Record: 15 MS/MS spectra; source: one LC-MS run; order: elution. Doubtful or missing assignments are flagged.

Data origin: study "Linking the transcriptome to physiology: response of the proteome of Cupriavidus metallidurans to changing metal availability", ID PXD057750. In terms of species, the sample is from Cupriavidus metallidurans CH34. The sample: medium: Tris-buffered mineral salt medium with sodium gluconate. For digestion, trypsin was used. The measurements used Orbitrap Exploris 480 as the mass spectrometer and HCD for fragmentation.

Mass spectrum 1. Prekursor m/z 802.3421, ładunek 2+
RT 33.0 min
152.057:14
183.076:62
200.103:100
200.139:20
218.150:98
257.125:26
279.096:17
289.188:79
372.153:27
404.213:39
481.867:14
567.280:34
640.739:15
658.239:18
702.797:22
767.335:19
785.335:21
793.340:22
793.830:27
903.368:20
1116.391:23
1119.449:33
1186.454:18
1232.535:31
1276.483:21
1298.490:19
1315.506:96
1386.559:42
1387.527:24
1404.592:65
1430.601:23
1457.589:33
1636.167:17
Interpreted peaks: {"200.103": "b2+", "218.150": "y2+", "1315.506": "b12+", "289.188": "y3+", "1404.592": "y13+", "183.076": "b2-NH3+", "1386.559": "b13+", "404.213": "y4+", "567.280": "y5+", "1119.449": "y10+", "1457.589": "b14+", "1232.535": "y11+", "793.830": "prec-NH3++", "372.153": "b4+", "257.125": "b3+", "702.797": "y13++", "793.340": "prec-H2O++", "903.368": "y8+", "200.139": "y2-H2O+", "1298.490": "b12-NH3+", "279.096": "internal YD"}
Assignment: AQGDLSENAEYDAAK + a sodium ion in place of a proton (+21.982 Da) (site open)
Estimated probability: 90%
Lower-ranked matches: none
Neutral mass: 1602.670 Da

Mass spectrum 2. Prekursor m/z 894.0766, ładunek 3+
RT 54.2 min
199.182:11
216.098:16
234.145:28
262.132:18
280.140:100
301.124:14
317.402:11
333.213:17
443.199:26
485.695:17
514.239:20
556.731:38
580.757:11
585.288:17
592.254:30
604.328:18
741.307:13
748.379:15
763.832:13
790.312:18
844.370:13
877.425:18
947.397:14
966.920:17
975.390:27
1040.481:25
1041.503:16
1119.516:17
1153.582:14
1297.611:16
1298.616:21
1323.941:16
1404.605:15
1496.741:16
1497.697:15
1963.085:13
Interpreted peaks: {"280.140": "b3+", "556.731": "b11++", "592.254": "b12++", "234.145": "y2+", "975.390": "b10+", "443.199": "b4+", "1040.481": "y9+", "1298.616": "y12+ iso1", "514.239": "b5+", "877.425": "y8+", "262.132": "b3-H2O+", "333.213": "y3+", "585.288": "b6+", "1496.741": "y14+", "1297.611": "y12+", "216.098": "internal NT", "748.379": "y7+", "1153.582": "y10+", "947.397": "a10+", "844.370": "b9+", "763.832": "b16++"}
Assignment: AAHYAASDGMHAAQGSLYEANTEVSK isolated at M+1
Estimated probability: 99%
Lower-ranked matches: none
Calculated monoisotopic mass: 2678.2031 Da
Neutral mass: 2679.208 Da (M+1 peak)

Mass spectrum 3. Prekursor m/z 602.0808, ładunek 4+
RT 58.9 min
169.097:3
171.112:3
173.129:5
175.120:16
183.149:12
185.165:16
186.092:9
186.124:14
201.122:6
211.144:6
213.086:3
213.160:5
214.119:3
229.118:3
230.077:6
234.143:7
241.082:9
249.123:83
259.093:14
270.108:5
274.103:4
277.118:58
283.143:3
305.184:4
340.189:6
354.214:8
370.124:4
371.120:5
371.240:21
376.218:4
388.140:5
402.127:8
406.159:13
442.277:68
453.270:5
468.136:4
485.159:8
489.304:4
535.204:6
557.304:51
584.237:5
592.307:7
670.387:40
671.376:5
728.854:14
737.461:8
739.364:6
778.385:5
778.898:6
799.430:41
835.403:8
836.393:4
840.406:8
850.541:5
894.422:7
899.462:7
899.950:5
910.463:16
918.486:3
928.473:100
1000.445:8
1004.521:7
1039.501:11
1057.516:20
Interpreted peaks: {"185.165": "a2+", "728.854": "y14++", "737.461": "b7+", "899.462": "y17++", "234.143": "y2+", "1004.521": "y19++", "592.307": "y11++", "213.160": "b2+", "778.385": "y15++", "850.541": "b8+", "671.376": "b13-H2O++", "489.304": "y5+", "376.218": "y4+", "305.184": "y3+", "918.486": "y9+"}
Assignment: VLGKPIELVSADHQN(deam)KADIAASK
Estimated probability: 80%
Lower-ranked matches: none
Neutral mass: 2404.294 Da

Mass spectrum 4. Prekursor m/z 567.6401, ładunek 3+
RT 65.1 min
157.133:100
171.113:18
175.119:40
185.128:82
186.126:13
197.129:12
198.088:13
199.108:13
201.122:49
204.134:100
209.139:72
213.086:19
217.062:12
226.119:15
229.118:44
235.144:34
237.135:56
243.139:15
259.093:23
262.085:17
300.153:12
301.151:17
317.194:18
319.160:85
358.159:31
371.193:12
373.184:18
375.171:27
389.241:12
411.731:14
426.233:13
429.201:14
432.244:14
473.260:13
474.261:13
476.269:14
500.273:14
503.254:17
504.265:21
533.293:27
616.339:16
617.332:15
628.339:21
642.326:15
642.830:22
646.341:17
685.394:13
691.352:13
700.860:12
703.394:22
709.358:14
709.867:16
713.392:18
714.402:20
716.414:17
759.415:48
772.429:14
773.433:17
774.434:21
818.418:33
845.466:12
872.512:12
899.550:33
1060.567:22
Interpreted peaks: {"157.133": "a2+", "204.134": "y2+", "319.160": "y3+", "185.128": "b2+", "818.418": "y8+", "358.159": "internal VEE", "533.293": "y5+", "1060.567": "y10+", "703.394": "y7+", "301.151": "y3-H2O+", "432.244": "y4+", "709.358": "y13++", "685.394": "y7-H2O+", "300.153": "internal AVE"}
Assignment: LAVEEVNKDGLTIN(deam)GK
Estimated probability: 99%
Lower-ranked matches: none
Calculated monoisotopic mass: 1699.8992 Da
Neutral mass: 1699.898 Da

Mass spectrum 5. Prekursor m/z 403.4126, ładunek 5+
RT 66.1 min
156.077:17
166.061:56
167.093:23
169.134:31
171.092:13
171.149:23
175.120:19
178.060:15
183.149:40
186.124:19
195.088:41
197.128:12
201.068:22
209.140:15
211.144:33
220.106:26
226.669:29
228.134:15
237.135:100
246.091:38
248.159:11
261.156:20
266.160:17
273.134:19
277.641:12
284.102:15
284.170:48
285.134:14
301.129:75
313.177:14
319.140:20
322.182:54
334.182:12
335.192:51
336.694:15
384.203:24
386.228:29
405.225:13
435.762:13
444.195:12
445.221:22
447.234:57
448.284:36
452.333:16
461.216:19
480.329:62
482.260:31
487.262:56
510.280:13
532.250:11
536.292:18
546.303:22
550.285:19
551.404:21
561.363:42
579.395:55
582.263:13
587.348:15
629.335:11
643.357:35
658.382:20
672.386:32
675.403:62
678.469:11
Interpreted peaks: {"237.135": "b2+", "447.234": "y3+", "322.182": "y5++", "284.170": "y2+", "643.357": "y5+", "482.260": "internal PLVGD", "384.203": "b3+", "445.221": "b8++", "546.303": "y4+", "550.285": "b10++", "266.160": "y2-H2O+", "209.140": "a2+", "405.225": "internal IGHP", "582.263": "b5+"}
Assignment: VHFES(-h2o)IGHPLVGDPVYHK
Estimated probability: 50%
Lower-ranked matches: VHFE(-h2o)SIGHPLVGDPVYHK - 30%
Neutral mass: 2012.027 Da

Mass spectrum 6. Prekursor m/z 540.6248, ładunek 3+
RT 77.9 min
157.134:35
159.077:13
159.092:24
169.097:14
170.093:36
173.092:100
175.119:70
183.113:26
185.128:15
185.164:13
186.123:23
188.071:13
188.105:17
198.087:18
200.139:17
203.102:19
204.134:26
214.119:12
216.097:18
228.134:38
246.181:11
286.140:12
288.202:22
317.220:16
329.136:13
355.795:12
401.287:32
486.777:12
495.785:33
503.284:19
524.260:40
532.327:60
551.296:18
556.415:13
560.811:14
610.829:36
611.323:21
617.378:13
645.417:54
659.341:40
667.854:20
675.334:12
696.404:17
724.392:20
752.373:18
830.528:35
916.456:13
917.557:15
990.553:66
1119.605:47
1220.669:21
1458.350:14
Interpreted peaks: {"173.092": "b2+", "175.119": "y1+", "990.553": "y7+", "532.327": "y4+", "645.417": "y5+", "1119.605": "y8+", "659.341": "y10-NH3++", "228.134": "internal LN", "610.829": "y9++", "830.528": "y6+", "157.134": "internal AL-CO", "495.785": "y7++", "401.287": "y3+", "288.202": "y2+", "1220.669": "y9+", "724.392": "y11++", "667.854": "y10++", "198.087": "internal NT-H2O", "551.296": "y8-H2O++", "216.097": "internal NT", "200.139": "internal LN-CO", "188.105": "internal NT-CO", "185.128": "internal AL"}
Assignment: TALNTEC(cam)K(cam)LMLLR
Estimated probability: 90%
Lower-ranked matches: none
Calculated monoisotopic mass: 1618.8535 Da
Neutral mass: 1618.853 Da

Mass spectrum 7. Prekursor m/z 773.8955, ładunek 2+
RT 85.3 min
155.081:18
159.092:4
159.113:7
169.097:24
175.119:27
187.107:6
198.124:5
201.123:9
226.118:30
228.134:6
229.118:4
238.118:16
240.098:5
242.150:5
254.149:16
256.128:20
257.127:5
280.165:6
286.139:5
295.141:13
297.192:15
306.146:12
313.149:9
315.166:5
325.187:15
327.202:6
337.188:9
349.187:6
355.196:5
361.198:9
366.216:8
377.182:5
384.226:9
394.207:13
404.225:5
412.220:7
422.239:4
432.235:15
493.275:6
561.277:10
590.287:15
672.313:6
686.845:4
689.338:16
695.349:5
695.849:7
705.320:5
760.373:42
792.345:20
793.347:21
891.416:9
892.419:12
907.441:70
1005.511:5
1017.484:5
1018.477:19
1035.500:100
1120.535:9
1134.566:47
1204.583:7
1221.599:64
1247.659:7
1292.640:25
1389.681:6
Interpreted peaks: {"1035.500": "y8+", "907.441": "y7+", "1221.599": "y10+", "1134.566": "y9+", "760.373": "y6+", "226.118": "internal GPA", "175.119": "y1+", "1292.640": "y11+", "169.097": "internal PA", "256.128": "internal PAS", "1018.477": "y8-NH3+", "155.081": "internal GP", "689.338": "y5+", "238.118": "internal PAS-H2O", "254.149": "b3+", "325.187": "b4+", "297.192": "a4+", "432.235": "y3+", "394.207": "b5-H2O+", "561.277": "y4+", "384.226": "a5+", "361.198": "y2+", "313.149": "internal GPAS", "695.849": "y12++ iso1", "1204.583": "y10-NH3+", "159.113": "internal SV-CO", "412.220": "b5+", "187.107": "internal SV", "228.134": "internal VQ", "672.313": "y5-NH3+", "493.275": "b6-H2O+", "1389.681": "y12+", "355.196": "internal PASV", "695.349": "y12++", "1017.484": "y8-H2O+", "315.166": "internal SVQ", "159.092": "Imm-W"}
Assignment: VGPASVQFAQEAWR isolated at M+1
Estimated probability: 99%
Lower-ranked matches: none
Calculated monoisotopic mass: 1544.7736 Da
Neutral mass: 1545.776 Da (M+1 peak)

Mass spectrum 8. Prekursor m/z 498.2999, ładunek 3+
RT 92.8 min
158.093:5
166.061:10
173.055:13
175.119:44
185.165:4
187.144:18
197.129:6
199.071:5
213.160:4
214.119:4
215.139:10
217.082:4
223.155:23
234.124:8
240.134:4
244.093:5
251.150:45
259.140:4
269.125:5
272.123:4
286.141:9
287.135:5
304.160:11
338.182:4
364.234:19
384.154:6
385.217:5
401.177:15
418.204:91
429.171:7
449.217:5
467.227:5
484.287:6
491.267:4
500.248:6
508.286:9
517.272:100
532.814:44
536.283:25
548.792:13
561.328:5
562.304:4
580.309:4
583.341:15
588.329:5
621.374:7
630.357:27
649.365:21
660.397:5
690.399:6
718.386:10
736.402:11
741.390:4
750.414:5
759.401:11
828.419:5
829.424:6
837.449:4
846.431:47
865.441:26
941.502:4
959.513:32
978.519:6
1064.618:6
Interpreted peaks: {"532.814": "y9++", "175.119": "y1+", "187.144": "a2+", "583.341": "y10++", "215.139": "b2+", "1064.618": "y9+", "690.399": "y12++", "484.287": "y8++", "197.129": "b2-H2O+", "158.093": "y1-NH3+", "660.397": "y6+"}
Assignment: ITITPH(cam)ISALTLR
Estimated probability: 70%
Lower-ranked matches: none
Neutral mass: 1491.878 Da

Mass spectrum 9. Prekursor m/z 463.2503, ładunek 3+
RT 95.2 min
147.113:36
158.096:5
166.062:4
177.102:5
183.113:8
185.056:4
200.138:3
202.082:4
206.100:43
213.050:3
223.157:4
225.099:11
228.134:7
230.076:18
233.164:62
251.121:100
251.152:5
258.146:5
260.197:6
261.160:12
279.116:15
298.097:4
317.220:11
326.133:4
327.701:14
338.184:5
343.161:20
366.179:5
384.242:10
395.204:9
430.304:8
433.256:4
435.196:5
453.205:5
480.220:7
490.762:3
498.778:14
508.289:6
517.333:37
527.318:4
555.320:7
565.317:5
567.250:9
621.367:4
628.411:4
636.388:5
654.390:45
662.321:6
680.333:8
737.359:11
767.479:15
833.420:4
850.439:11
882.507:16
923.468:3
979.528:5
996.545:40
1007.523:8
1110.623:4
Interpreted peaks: {"251.121": "a2+", "233.164": "internal FI-CO", "654.390": "y6+", "996.545": "y9+", "517.333": "y5+", "147.113": "y1+", "343.161": "internal IND", "230.076": "internal ND", "882.507": "y8+", "279.116": "b2+", "767.479": "y7+", "498.778": "y9++", "327.701": "y6++", "261.160": "internal FI", "225.099": "internal HS", "317.220": "y3+", "384.242": "y7++", "395.204": "internal HSLG", "430.304": "y4+", "228.134": "internal IN", "555.320": "y10++", "480.220": "internal NDIH", "260.197": "y2+", "979.528": "y9-NH3+", "338.184": "internal IHS", "258.146": "internal SLG", "251.152": "internal IH", "636.388": "y6-H2O+", "366.179": "internal DIH", "202.082": "internal ND-CO", "223.157": "internal IH-CO", "200.138": "internal IN-CO"}
Assignment: MFINDIHSLGLK
Estimated probability: 99%
Lower-ranked matches: none
Calculated monoisotopic mass: 1386.7330 Da
Neutral mass: 1386.729 Da

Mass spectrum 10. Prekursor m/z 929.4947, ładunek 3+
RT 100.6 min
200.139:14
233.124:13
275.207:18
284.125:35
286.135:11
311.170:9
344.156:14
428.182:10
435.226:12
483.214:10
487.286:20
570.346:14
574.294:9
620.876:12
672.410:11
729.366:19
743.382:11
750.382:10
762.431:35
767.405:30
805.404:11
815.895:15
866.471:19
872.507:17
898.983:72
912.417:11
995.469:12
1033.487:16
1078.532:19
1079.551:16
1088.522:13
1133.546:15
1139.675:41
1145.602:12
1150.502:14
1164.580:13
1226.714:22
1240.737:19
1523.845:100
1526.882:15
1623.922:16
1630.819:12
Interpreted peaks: {"1523.845": "y15+", "1139.675": "y11+", "284.125": "internal PAD", "762.431": "y15++", "487.286": "y4+", "729.366": "b9+", "1240.737": "y12+", "275.207": "y2+", "872.507": "y8+", "344.156": "b4+", "570.346": "y11++", "435.226": "internal ISSF", "620.876": "y12++", "672.410": "y6+"}
Assignment: TGGQGASGISSFIVPADTPGISLGKPDKK isolated at M+1
Estimated probability: 90%
Lower-ranked matches: none
Calculated monoisotopic mass: 2784.4658 Da
Neutral mass: 2785.462 Da (M+1 peak)

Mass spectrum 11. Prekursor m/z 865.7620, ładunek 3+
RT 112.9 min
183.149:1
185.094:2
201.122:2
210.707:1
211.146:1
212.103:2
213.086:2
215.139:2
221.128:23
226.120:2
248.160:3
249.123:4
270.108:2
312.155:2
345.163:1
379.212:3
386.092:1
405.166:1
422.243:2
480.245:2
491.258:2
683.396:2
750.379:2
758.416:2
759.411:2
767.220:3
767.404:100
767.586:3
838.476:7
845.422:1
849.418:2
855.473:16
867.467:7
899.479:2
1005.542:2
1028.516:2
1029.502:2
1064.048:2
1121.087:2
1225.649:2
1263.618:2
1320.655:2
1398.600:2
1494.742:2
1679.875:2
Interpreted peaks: {"221.128": "a2+", "855.473": "y8+", "249.123": "b2+", "248.160": "y2+", "212.103": "internal GGP", "491.258": "y4+", "1225.649": "y12+", "758.416": "y7+"}
Assignment: TFGN(deam)GGPTIAMNAHGDVVPPGLGWTK
Estimated probability: 35%
Lower-ranked matches: TFGNGGPTIAMN(deam)AHGDVVPPGLGWTK - 20%
Neutral mass: 2594.264 Da

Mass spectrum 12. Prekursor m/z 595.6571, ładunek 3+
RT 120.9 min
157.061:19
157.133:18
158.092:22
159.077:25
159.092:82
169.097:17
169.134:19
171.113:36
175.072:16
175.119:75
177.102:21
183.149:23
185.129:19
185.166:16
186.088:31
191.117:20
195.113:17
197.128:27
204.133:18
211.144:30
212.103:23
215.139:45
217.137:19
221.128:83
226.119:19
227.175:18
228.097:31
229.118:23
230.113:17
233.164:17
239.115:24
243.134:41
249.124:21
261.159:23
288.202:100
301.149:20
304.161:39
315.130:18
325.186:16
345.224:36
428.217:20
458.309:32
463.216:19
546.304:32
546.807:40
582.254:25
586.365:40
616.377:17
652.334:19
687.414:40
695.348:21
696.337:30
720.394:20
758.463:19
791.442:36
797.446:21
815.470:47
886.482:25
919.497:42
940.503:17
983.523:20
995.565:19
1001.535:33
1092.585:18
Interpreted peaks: {"288.202": "y2+", "175.119": "y1+", "815.470": "y8+", "215.139": "a2+", "243.134": "b2+", "586.365": "y5+", "687.414": "y6+", "345.224": "y3+", "1001.535": "y10+", "458.309": "y4+", "212.103": "internal GAT-H2O", "158.092": "y1-NH3+", "428.217": "internal LENA", "983.523": "y10-H2O+", "301.149": "internal ATQ", "652.334": "b6-H2O+", "315.130": "internal ENA", "230.113": "internal GAT"}
Assignment: ELLENALDAGATQLGIR isolated at M+1
Estimated probability: 99%
Lower-ranked matches: none
Calculated monoisotopic mass: 1782.9476 Da
Neutral mass: 1783.949 Da (M+1 peak)

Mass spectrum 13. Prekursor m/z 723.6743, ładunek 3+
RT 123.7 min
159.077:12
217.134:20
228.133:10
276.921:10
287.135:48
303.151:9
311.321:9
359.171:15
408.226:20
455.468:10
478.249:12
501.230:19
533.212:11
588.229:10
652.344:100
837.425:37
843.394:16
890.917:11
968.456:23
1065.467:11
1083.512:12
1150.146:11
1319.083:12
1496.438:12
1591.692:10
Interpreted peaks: {"652.344": "y6+", "287.135": "b3+", "837.425": "y8+", "968.456": "y9+", "408.226": "y4+", "501.230": "b5+", "843.394": "b9+", "359.171": "internal PFN", "159.077": "b2+", "1065.467": "y10-NH3+", "228.133": "internal QV"}
Assignment: TGQVDIN(deam)GGPFNMNAPFGGFK
Estimated probability: 90%
Lower-ranked matches: none
Calculated monoisotopic mass: 2167.9997 Da
Neutral mass: 2168.001 Da

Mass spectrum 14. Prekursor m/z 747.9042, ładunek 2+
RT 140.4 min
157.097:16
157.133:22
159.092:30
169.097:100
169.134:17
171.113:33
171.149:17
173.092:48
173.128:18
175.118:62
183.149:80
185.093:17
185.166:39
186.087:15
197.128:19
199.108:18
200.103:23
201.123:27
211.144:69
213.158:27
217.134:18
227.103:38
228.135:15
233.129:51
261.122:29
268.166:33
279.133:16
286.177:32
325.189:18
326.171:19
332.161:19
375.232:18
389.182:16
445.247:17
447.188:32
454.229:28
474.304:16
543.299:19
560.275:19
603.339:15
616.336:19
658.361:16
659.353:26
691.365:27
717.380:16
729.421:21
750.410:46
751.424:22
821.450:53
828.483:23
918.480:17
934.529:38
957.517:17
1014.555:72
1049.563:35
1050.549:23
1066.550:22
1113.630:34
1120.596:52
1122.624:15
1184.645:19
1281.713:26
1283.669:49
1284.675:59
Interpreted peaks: {"183.149": "a2+", "211.144": "b2+", "175.118": "y1+", "1284.675": "y11+ iso1", "821.450": "y7+", "1120.596": "y10+", "1283.669": "y11+", "750.410": "y6+", "934.529": "y8+", "1049.563": "y9+", "447.188": "internal PYAD", "332.161": "internal PYA", "560.275": "b5+", "375.232": "y3+", "445.247": "b4+", "474.304": "y4+", "603.339": "y5+"}
Assignment: LPYADLAFEVLSR isolated at M+1
Estimated probability: 99%
Lower-ranked matches: none
Calculated monoisotopic mass: 1492.7926 Da
Neutral mass: 1493.794 Da (M+1 peak)

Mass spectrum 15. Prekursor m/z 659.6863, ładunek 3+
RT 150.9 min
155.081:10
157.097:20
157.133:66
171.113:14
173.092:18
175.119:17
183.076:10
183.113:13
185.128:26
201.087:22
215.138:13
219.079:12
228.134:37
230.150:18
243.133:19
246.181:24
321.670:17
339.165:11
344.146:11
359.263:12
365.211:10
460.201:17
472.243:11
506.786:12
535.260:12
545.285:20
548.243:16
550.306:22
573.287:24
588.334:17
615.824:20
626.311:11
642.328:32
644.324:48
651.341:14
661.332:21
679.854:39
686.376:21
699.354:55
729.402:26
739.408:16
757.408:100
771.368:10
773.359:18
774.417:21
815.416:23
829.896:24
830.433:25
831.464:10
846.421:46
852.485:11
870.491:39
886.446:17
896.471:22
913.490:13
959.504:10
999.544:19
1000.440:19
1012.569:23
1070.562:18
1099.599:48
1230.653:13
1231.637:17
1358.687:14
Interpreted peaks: {"699.354": "y6+", "846.421": "y7+", "642.328": "y5+", "157.097": "b2+", "175.119": "y1+", "321.670": "y5++", "959.504": "y8+"}
Assignment: VGIAPLTSMFLFGPNQQR isolated at M+1
Estimated probability: 90%
Lower-ranked matches: none
Calculated monoisotopic mass: 1975.0350 Da
Neutral mass: 1976.037 Da (M+1 peak)